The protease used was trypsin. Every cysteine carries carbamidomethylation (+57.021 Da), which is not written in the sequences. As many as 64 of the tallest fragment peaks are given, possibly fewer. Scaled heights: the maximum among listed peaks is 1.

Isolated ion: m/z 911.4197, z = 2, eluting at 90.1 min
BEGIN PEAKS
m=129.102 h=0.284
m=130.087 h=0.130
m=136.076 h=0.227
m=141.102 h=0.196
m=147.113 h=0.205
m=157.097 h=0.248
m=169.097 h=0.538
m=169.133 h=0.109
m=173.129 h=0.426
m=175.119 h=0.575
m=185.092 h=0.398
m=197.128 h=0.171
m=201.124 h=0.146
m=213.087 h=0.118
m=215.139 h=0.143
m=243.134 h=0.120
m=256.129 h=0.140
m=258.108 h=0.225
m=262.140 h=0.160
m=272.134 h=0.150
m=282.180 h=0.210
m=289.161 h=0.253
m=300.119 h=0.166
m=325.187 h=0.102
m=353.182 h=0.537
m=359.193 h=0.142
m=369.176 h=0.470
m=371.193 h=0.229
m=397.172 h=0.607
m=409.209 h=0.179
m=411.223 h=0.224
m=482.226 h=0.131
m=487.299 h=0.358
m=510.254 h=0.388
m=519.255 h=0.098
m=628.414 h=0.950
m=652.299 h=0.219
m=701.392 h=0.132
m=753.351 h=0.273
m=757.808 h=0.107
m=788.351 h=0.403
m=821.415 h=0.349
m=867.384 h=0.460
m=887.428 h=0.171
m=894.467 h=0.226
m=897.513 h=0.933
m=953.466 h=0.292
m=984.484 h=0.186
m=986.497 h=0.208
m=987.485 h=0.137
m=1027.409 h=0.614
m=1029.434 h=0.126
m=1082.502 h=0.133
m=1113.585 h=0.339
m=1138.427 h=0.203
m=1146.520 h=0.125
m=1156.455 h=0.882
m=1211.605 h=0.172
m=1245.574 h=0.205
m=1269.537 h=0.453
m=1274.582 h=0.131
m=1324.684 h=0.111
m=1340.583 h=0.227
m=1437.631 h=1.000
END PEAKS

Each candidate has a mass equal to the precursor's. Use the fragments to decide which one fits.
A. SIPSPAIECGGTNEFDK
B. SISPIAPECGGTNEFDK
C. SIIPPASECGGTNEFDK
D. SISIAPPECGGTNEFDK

Choice A, SIPSPAIECGGTNEFDK.

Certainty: 0.99
Matched peaks: {"129.102": "y1-H2O", "130.087": "y1-NH3", "147.113": "y1", "173.129": "a2", "201.124": "b2", "256.129": "internal-SPA", "262.140": "y2", "282.180": "internal-PAI", "353.182": "internal-PSPA", "409.209": "y3", "411.223": "internal-PAIE", "652.299": "y5", "753.351": "y6", "867.384": "y8", "1027.409": "y9", "1156.455": "y10", "1269.537": "y11", "1340.583": "y12", "1437.631": "y13"}